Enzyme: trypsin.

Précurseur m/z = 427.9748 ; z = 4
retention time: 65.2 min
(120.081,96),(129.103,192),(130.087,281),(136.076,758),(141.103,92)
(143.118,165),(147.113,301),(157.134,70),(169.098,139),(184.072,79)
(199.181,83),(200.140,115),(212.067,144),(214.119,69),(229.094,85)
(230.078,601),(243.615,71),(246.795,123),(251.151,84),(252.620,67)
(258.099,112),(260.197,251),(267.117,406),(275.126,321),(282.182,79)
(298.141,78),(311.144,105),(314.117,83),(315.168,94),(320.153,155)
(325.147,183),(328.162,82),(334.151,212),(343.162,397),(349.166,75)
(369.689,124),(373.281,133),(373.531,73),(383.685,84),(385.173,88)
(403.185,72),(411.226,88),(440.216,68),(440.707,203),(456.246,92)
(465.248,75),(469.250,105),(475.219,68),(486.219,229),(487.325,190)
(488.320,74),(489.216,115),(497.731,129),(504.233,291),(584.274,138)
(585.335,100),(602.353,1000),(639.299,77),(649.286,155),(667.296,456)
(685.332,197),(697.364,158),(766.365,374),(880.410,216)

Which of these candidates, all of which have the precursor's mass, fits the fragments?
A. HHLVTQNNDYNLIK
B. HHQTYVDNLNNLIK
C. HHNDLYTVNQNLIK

Option: B; peptide: HHQTYVDNLNNLIK.

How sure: 0.98
Peak annotations: y1 (147.113); y2 (260.197); y3 (373.281); y4 (487.325); b2 (275.126); b3 (403.185); b4 (504.233); b4^2 (252.620); b5 (667.296); b5^2 (334.151); b6 (766.365); b6^2 (383.685); y1-H2O (129.103); y1-NH3 (130.087); b3-H2O (385.173); b4-H2O (486.219); b4-H2O^2 (243.615); b5-H2O (649.286); b5-H2O^2 (325.147); b8-H2O^2 (489.216); a5 (639.299); int(NN) (229.094); int(DN) (230.078); int(DNL) (343.162); imm Y (136.076)